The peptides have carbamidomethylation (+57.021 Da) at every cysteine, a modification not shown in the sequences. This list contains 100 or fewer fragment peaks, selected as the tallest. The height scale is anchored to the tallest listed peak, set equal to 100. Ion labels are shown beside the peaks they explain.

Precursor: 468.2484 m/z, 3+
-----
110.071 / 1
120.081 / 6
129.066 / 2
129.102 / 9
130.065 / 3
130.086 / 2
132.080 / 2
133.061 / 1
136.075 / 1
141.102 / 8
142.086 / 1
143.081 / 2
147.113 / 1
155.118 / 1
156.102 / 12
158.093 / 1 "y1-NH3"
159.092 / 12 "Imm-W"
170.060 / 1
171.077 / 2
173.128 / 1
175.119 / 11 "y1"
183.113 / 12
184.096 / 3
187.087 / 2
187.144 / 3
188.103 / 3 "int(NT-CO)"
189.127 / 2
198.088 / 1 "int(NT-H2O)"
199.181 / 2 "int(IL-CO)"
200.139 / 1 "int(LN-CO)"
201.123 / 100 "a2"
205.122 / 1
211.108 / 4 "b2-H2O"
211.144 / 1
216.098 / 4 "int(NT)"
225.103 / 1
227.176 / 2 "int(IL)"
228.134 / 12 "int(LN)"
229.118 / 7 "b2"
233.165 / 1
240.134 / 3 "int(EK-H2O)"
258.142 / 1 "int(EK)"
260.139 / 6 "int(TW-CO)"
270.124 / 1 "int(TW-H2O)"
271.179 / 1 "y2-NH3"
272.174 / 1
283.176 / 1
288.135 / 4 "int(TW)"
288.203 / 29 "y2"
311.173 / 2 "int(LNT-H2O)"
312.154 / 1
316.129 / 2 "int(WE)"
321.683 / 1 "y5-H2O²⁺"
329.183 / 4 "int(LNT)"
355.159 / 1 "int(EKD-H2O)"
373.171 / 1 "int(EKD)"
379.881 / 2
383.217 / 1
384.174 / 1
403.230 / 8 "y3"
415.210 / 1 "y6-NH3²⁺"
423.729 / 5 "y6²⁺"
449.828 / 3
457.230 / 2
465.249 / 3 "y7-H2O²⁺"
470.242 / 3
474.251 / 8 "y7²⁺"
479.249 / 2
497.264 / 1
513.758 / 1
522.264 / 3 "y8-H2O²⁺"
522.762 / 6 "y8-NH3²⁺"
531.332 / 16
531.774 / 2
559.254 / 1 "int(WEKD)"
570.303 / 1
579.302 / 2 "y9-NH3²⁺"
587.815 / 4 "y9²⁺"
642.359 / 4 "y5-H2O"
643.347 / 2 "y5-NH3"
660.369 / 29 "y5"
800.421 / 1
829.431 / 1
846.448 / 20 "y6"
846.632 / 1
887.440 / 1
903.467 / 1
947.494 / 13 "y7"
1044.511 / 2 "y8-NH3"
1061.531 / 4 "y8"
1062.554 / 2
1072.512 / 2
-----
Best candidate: DILNTWEKDLR
Probability: 0.99
Modified residues: none; Theoretical neutral mass: 1401.7252 Da; Explained intensity: 71%; Residues whose order the peaks leave open: D1-I2, E7-K8

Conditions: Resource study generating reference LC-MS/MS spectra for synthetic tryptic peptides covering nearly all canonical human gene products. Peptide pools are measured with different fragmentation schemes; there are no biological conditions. Recorded for this sample: run type: standard. Fragmented by HCD. The peptides are synthetic standards.